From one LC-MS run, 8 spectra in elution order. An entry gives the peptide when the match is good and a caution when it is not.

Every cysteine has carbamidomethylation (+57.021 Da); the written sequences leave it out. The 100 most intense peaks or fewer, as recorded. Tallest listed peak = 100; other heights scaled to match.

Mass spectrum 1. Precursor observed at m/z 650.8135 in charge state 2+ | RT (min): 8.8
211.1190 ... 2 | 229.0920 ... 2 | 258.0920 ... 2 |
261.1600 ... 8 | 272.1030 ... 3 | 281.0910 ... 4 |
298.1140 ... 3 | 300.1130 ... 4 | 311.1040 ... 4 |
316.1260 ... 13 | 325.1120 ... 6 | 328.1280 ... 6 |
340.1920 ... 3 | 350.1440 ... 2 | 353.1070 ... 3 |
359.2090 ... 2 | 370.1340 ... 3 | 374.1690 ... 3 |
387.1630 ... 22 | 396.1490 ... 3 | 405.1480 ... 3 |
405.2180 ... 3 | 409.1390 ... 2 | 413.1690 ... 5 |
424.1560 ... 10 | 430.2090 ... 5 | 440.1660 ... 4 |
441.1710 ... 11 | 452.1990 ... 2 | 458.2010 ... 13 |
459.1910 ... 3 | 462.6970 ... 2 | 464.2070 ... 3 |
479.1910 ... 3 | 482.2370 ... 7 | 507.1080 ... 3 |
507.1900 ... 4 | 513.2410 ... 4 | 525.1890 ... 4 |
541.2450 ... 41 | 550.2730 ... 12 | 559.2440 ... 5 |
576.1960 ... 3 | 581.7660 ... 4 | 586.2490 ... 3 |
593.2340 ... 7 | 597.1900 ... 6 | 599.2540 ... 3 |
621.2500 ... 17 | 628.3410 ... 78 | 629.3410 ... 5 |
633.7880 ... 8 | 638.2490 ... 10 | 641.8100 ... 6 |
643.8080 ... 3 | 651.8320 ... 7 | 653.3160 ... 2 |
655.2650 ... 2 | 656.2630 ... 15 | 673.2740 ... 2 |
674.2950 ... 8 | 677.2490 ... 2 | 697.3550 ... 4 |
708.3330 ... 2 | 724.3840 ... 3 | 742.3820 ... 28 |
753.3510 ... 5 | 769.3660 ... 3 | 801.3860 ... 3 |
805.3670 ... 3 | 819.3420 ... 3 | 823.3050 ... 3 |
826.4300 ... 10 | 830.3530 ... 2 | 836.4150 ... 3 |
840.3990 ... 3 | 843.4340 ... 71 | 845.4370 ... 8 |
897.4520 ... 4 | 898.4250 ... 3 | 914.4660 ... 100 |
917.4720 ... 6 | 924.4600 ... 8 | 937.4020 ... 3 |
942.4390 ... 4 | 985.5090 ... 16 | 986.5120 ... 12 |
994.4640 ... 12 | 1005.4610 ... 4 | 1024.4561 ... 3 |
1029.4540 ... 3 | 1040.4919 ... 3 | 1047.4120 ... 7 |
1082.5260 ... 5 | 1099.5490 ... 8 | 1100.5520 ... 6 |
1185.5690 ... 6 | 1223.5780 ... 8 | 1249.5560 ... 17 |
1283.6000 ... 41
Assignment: SNNAATNPNGVNK, probability 99%
What each peak is: 261.16 -> y2+, 628.34 -> y6+, 742.38 -> y7+, 843.43 -> y8+, 914.47 -> y9+, 985.51 -> y10+, 1099.55 -> y11+, 550.27 -> y11++, 316.13 -> b3+, 387.16 -> b4+, 458.20 -> b5+, 559.24 -> b6+, 1040.49 -> b11+, 897.45 -> y9-NH3+, 1082.53 -> y11-NH3+, 298.11 -> b3-H2O+, 370.13 -> b4-NH3+, 441.17 -> b5-NH3+, 541.25 -> b6-H2O+, 656.26 -> b7-NH3+, 641.81 -> parent-H2O++, 229.09 -> NN internal, 482.24 -> PNGVN internal, 629.34 -> y6+ 13C, 986.51 -> y10+ 13C, 1100.55 -> y11+ 13C

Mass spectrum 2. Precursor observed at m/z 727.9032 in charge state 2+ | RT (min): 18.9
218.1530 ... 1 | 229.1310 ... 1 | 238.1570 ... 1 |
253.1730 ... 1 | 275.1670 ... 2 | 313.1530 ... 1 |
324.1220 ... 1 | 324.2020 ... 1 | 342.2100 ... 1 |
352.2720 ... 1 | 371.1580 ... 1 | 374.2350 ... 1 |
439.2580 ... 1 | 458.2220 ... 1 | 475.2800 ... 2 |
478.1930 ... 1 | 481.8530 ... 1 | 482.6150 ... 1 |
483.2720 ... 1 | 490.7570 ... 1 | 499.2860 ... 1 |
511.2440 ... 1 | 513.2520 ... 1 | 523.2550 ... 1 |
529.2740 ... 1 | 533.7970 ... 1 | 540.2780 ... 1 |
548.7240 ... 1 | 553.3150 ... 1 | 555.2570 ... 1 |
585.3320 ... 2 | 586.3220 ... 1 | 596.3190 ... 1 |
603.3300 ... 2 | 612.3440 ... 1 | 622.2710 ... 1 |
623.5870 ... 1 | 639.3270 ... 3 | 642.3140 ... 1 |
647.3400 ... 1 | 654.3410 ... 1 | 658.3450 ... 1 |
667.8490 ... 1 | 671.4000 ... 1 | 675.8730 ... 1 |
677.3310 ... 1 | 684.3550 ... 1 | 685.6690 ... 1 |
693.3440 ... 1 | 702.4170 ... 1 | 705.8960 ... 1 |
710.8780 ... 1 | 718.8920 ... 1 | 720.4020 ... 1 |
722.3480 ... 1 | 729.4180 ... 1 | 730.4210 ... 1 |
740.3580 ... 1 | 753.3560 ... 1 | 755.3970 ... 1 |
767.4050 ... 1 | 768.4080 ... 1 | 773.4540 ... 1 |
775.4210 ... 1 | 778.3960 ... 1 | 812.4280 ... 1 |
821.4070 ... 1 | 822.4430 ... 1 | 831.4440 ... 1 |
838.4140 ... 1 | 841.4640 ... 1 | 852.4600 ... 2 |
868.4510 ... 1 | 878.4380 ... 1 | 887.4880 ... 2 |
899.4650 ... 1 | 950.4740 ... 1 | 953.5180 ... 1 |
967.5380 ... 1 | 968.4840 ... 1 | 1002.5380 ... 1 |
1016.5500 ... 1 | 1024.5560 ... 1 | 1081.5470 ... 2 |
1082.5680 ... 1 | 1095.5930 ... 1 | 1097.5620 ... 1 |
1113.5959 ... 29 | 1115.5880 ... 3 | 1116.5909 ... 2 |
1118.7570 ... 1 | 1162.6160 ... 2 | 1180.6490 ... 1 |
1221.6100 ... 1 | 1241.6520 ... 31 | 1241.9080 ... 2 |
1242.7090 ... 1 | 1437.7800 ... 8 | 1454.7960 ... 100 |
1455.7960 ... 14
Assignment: NVKPENAVQTVGAK, probability 90%
What each peak is: 275.17 -> y3+, 374.24 -> y4+, 475.28 -> y5+, 603.33 -> y6+, 702.42 -> y7+, 773.45 -> y8+, 887.49 -> y9+, 1113.60 -> y11+, 1241.65 -> y12+, 342.21 -> b3+, 439.26 -> b4+, 852.46 -> b8+, 490.76 -> b9++, 1081.55 -> b10+, 585.33 -> y6-H2O+, 586.32 -> y6-NH3+, 612.34 -> y12-H2O++, 324.20 -> b3-H2O+, 1162.62 -> b11-H2O+, 718.89 -> parent-H2O++, 511.24 -> PENAV internal

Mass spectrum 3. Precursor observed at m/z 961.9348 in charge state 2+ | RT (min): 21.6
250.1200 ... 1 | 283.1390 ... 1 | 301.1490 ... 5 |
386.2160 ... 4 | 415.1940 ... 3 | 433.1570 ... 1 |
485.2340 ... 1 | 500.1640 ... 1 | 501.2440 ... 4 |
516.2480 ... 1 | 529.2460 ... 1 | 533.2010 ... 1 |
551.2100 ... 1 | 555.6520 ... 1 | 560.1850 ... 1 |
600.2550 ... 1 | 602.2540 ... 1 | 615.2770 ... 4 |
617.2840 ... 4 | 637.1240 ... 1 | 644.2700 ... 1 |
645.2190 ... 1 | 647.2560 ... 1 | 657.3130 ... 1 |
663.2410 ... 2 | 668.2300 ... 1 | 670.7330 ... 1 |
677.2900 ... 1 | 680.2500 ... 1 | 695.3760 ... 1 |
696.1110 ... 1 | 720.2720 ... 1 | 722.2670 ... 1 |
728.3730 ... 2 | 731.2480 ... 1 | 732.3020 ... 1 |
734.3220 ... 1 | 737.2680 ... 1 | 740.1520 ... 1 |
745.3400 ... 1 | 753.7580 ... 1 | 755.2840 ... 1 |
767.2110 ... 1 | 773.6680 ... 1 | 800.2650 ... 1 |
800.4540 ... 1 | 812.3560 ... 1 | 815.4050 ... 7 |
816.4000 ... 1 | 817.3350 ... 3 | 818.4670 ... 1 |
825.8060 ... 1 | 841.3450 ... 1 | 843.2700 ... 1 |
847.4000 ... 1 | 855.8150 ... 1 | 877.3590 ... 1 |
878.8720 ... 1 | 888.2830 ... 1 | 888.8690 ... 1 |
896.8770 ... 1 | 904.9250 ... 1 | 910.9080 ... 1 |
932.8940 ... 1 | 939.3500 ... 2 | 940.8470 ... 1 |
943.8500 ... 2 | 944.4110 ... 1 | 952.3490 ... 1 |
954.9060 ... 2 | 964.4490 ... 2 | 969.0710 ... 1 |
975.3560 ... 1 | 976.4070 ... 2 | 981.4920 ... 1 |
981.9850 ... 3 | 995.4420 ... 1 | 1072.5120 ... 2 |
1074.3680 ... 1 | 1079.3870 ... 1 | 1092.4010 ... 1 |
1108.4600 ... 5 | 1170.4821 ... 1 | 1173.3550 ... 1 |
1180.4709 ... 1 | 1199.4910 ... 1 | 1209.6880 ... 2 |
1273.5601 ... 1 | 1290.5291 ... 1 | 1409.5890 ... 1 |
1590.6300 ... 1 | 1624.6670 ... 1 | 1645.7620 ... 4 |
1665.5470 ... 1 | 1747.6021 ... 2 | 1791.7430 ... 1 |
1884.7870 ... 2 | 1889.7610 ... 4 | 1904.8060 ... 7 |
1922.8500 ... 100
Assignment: NYN[Deamidated]GTEGNSAVSINDPNR, probability 80%; another sequence or form, probability 20%
What each peak is: 386.22 -> y3+, 501.24 -> y4+, 728.37 -> y6+, 815.41 -> y7+, 1645.76 -> y16+, 551.21 -> b5+, 680.25 -> b6+, 1108.46 -> b11+, 533.20 -> b5-H2O+, 250.12 -> a2+, 1922.85 -> parent+

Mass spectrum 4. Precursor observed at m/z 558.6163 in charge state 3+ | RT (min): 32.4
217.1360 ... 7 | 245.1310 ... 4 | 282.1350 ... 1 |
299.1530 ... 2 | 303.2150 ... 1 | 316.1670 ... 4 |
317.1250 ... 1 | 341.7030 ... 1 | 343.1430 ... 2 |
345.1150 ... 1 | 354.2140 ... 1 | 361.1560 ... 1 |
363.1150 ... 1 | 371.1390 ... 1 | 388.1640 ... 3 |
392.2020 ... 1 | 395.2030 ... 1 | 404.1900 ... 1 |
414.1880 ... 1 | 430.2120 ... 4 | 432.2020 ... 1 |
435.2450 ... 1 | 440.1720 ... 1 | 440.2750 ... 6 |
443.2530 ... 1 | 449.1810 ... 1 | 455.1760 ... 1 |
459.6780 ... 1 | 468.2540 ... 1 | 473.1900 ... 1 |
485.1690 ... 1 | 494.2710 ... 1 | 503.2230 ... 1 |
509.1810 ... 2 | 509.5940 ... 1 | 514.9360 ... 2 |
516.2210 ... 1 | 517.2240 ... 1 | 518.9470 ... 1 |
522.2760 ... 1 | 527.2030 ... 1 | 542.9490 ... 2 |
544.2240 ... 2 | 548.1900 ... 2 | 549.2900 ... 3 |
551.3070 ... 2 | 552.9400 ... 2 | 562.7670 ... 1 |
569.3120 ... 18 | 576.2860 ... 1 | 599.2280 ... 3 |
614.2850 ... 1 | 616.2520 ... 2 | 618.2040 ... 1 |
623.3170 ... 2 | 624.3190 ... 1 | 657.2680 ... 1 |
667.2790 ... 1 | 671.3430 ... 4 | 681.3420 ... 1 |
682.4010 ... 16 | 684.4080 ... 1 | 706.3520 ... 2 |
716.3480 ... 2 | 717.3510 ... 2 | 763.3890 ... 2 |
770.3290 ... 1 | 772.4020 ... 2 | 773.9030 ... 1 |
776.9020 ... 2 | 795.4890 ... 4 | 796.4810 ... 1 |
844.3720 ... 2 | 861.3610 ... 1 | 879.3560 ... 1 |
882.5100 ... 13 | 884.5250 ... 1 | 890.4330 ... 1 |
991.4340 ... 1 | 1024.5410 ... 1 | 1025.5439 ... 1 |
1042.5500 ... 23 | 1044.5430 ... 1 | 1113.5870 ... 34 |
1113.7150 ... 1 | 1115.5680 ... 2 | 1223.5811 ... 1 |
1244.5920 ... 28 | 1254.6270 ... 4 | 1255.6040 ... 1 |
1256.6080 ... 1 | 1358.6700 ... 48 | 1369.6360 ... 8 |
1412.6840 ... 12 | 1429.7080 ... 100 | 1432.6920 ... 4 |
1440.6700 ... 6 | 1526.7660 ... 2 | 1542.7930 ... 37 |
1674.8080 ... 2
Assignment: MLANMACSLIEHKR, probability 99%
What each peak is: 303.22 -> y2+, 440.28 -> y3+, 569.31 -> y4+, 682.40 -> y5+, 341.70 -> y5++, 795.49 -> y6+, 882.51 -> y7+, 1042.55 -> y8+, 1113.59 -> y9+, 1358.67 -> y11+, 1429.71 -> y12+, 1542.79 -> y13+, 514.94 -> y13+++, 245.13 -> b2+, 316.17 -> b3+, 430.21 -> b4+, 879.36 -> b8+, 551.31 -> y4-H2O+, 1024.54 -> y8-H2O+, 1412.68 -> y12-NH3+, 706.35 -> y12-H2O++, 763.39 -> y13-NH3++, 544.22 -> b5-NH3+, 614.29 -> b6-H2O+, 217.14 -> a2+, 552.94 -> parent-NH3+++, 343.14 -> CSL-H2O internal, 361.16 -> CSL internal, 363.12 -> MAC internal, 388.16 -> ANMA internal, 395.20 -> EHK internal, 443.25 -> SLIE internal, 1025.54 -> y8-H2O+ 13C

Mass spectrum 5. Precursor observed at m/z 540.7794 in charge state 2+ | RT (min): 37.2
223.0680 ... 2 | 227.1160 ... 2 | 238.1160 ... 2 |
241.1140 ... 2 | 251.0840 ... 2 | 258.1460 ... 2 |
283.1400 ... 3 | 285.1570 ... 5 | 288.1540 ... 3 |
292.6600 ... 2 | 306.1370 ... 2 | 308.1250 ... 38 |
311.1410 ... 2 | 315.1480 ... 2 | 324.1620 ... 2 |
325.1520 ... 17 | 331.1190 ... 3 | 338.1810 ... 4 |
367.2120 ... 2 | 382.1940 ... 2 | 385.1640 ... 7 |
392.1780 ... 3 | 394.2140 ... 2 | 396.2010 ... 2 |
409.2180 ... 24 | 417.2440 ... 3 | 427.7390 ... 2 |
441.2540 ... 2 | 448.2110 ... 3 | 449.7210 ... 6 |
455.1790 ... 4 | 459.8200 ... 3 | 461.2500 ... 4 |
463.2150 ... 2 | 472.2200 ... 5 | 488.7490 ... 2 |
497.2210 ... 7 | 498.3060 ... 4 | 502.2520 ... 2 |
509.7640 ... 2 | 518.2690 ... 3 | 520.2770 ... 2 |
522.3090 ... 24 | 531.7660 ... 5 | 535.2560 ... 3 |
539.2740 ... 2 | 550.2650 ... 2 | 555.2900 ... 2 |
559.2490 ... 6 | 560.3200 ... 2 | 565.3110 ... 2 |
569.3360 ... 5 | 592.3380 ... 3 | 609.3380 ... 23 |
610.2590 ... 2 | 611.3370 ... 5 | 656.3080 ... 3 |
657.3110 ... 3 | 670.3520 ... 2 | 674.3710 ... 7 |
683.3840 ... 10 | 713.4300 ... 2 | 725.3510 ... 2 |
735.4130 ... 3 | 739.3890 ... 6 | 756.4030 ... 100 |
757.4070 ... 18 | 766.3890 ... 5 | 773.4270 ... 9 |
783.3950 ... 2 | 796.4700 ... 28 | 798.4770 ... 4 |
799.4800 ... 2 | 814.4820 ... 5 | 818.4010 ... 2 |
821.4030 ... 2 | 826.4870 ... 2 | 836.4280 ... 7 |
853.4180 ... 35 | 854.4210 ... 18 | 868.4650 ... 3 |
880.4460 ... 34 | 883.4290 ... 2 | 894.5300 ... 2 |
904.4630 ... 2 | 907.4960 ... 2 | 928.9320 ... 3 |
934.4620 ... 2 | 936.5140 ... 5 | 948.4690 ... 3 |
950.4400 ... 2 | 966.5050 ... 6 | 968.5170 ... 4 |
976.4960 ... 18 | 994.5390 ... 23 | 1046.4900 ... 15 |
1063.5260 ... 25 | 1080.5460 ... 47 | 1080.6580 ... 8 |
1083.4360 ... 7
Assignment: NLN[Ammonia-loss]FSIAYR, probability 75%; another sequence or form, probability 25%
What each peak is: 338.18 -> y2+, 409.22 -> y3+, 522.31 -> y4+, 609.34 -> y5+, 756.40 -> y6+, 853.42 -> y7+, 966.51 -> y8+, 325.15 -> b3+, 472.22 -> b4+, 559.25 -> b5+, 739.39 -> y6-NH3+, 308.13 -> b3-NH3+, 725.35 -> b7-H2O+, 531.77 -> parent-H2O++, 1080.55 -> parent+, 757.41 -> y6+ 13C, 854.42 -> y7+ 13C

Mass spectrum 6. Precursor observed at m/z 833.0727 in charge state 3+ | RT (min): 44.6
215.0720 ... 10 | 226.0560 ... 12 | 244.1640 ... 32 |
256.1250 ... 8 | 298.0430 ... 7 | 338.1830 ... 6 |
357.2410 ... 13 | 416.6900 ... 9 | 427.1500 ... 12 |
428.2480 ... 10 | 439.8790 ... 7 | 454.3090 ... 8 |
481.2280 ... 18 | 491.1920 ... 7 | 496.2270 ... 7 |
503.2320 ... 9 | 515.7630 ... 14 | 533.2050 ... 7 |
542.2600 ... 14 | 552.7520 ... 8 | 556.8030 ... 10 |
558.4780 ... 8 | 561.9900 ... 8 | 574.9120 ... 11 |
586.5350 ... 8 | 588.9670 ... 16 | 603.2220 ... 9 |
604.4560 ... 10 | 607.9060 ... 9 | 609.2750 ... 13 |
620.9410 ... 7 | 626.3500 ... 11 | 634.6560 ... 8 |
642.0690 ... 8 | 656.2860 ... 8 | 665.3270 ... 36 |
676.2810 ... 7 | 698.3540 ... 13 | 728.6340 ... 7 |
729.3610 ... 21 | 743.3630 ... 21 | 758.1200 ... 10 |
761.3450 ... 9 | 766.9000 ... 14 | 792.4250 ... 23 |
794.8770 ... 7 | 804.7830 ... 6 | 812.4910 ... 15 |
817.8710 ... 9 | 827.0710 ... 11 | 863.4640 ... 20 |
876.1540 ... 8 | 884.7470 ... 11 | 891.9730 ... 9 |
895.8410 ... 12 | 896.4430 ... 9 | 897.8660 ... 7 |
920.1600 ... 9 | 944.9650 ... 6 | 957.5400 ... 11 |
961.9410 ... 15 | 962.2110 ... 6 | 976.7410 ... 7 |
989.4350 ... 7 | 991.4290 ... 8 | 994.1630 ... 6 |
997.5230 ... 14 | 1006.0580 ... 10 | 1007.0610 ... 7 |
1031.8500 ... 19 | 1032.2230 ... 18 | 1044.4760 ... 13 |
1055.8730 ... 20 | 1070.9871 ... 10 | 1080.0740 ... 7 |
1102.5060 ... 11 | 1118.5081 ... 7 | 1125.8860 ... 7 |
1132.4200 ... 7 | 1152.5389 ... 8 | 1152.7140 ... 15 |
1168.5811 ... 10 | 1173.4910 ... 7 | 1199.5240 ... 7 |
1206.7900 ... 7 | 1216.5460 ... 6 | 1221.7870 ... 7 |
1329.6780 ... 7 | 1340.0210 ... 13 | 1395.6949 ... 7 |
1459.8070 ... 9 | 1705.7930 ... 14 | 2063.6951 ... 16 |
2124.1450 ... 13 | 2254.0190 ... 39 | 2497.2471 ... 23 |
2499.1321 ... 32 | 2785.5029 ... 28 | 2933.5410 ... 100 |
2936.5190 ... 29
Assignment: NMKEN[Deamidated]GGGSIINISSMASQYGIPK, probability 70%; another sequence or form, probability 30%
What each peak is: 244.16 -> y2+, 792.43 -> y7+, 863.46 -> y8+, 1168.58 -> y11+, 1395.69 -> y13+, 698.35 -> y13++, 503.23 -> b4+, 989.44 -> b10+, 1102.51 -> b11+, 1216.55 -> b12+, 665.33 -> b13++, 817.87 -> b16++, 1705.79 -> b17+, 1070.99 -> b21++, 2254.02 -> b22+, 1199.52 -> b12-NH3+, 743.36 -> b15-H2O++, 1118.51 -> b22-H2O++, 827.07 -> parent-H2O+++, 428.25 -> SIIN internal

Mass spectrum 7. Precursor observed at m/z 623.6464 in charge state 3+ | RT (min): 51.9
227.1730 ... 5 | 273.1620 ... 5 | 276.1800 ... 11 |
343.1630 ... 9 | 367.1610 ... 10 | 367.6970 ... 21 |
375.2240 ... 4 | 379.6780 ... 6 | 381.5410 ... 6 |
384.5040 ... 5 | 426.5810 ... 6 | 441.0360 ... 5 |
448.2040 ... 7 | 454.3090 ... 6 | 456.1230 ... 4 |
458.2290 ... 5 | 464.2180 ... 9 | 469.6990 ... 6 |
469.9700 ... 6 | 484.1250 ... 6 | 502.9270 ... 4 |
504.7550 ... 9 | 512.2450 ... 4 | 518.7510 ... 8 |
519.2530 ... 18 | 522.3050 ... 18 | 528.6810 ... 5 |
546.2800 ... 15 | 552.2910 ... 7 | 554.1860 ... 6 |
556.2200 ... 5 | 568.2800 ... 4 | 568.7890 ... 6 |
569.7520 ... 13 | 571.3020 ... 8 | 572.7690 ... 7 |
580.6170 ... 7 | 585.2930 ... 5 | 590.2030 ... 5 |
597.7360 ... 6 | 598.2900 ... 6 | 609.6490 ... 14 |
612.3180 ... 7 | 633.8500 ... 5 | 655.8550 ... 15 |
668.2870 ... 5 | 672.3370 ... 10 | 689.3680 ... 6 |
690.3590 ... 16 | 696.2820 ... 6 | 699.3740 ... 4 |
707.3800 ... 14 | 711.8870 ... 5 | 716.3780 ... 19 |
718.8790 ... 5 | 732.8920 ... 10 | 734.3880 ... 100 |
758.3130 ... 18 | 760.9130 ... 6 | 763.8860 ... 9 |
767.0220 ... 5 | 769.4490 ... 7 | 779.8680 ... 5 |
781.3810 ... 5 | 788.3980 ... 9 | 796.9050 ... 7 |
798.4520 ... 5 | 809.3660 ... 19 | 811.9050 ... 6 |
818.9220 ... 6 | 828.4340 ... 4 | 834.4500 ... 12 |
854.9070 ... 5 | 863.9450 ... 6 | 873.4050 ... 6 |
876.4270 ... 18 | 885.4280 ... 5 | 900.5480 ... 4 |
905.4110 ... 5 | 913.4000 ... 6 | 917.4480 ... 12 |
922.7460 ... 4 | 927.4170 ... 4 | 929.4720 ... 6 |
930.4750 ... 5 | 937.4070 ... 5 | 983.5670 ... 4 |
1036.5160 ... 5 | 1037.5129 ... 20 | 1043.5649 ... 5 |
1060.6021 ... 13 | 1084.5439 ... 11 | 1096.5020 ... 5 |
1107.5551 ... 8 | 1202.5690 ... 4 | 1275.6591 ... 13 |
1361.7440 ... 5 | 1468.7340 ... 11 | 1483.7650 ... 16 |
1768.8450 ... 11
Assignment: VDQSELILNVPDFVTR, carrying an aluminium ion in place of three protons (+23.958 Da) at an undetermined site, probability 40%; another sequence or form, probability 60%
What each peak is: 522.31 -> y4+, 734.39 -> y6+, 367.70 -> y6++, 552.29 -> y14+++, 343.16 -> b3+, 696.28 -> b6+, 809.37 -> b7+, 716.38 -> y6-H2O+, 1043.56 -> y9-NH3+, 818.92 -> y14-H2O++, 876.43 -> y15-H2O++, 668.29 -> a6+, 484.13 -> DQSE[Cation:Al] internal

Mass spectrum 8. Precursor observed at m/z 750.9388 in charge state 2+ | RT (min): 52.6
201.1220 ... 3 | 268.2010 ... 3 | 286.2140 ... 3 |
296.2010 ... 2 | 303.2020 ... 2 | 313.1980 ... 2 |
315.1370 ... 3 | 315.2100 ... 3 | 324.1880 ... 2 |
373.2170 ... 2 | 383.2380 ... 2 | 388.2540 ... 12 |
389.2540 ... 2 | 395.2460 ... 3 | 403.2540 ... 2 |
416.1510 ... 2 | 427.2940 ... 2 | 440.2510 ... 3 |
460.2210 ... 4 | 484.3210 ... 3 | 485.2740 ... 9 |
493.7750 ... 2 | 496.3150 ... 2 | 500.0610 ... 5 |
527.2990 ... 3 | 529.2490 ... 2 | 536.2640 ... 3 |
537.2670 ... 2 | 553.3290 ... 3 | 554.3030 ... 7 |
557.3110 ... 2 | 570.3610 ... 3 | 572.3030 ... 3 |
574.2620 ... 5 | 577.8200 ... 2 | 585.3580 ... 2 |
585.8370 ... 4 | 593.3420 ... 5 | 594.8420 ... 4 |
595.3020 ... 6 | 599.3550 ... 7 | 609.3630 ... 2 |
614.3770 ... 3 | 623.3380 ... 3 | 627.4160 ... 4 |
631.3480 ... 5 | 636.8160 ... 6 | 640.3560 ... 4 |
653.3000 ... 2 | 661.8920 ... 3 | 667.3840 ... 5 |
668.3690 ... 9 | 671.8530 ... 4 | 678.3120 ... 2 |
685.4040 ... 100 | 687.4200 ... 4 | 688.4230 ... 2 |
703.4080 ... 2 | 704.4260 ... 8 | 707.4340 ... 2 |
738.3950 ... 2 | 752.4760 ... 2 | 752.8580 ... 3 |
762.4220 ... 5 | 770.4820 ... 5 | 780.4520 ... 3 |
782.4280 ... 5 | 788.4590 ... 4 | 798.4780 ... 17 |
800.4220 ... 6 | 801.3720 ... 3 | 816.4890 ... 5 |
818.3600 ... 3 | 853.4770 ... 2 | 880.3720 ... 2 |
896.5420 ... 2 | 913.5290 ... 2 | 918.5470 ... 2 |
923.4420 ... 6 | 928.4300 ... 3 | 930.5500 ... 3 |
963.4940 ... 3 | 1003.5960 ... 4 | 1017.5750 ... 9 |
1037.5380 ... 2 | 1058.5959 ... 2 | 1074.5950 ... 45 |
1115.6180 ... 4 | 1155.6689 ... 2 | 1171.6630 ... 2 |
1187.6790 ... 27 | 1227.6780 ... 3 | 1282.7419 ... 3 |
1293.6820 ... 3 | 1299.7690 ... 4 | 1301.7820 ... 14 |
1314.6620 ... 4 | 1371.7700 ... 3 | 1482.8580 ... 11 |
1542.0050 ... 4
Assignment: ISLIGSNLW[Oxidation]IIQK, probability 90%
What each peak is: 388.25 -> y3+, 703.41 -> y5+, 816.49 -> y6+, 930.55 -> y7+, 1017.58 -> y8+, 1074.60 -> y9+, 1187.68 -> y10+, 201.12 -> b2+, 427.29 -> b4+, 484.32 -> b5+, 798.48 -> b8+, 913.53 -> y7-NH3+, 585.84 -> y10-NH3++, 1282.74 -> y11-H2O+, 685.40 -> y12-H2O++, 296.20 -> b3-H2O+, 553.33 -> b6-H2O+, 667.38 -> b7-H2O+, 668.37 -> b7-NH3+, 780.45 -> b8-H2O+, 286.21 -> a3+, 770.48 -> a8+, 557.31 -> W[Oxidation]IIQ internal, 389.25 -> y3+ 13C

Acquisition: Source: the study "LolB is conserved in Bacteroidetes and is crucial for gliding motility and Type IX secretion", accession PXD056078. Sampled organism(s): Flavobacterium johnsoniae. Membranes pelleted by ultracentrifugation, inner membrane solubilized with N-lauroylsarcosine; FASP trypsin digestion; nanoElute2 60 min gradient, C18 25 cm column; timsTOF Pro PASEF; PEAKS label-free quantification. The peptides come from proteins digested with trypsin. Run on timsTOF Pro.